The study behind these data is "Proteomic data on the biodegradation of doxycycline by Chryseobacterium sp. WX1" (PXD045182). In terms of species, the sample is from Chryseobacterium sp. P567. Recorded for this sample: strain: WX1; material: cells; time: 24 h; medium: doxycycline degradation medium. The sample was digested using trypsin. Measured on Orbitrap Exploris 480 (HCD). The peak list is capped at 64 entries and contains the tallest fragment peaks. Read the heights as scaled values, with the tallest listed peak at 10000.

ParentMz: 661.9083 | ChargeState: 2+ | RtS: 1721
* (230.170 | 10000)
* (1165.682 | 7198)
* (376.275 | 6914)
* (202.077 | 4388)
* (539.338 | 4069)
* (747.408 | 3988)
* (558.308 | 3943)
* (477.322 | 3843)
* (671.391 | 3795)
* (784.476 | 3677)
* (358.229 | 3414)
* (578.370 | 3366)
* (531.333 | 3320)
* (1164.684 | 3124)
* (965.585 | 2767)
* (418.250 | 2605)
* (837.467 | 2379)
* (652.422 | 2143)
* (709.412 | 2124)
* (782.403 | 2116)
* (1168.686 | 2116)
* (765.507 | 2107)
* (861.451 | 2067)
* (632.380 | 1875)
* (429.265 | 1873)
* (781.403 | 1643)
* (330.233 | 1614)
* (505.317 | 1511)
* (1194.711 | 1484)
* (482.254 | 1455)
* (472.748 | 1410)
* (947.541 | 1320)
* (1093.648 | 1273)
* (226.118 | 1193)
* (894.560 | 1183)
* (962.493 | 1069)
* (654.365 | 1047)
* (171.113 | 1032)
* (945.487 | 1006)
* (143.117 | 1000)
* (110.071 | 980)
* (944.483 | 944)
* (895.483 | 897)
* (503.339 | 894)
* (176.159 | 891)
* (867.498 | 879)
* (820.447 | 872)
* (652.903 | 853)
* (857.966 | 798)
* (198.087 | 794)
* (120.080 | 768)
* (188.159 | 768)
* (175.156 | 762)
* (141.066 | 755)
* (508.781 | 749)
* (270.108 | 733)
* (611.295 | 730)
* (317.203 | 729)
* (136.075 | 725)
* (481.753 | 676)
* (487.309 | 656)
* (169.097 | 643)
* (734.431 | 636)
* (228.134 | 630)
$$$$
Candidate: (tmt)-QAELIYK(tmt)
Probability: 50%
Competing matches: (tmt)-QAELLYK(tmt) [50%]
The I/L forms fit the peaks equally well.
Measured neutral mass: 1321.802 Da
Identified fragments, assuming the first: 376.275 (y1), 539.338 (y2), 652.422 (y3), 765.507 (y4), 965.585 (y6), 358.229 (b1), 429.265 (b2), 558.308 (b3), 671.391 (b4), 784.476 (b5), 947.541 (b6), 654.365 (b4-NH3), 330.233 (a1), 652.903 (precursor-H2O^2), 136.075 (imm(Y)), 230.170 (whole tag)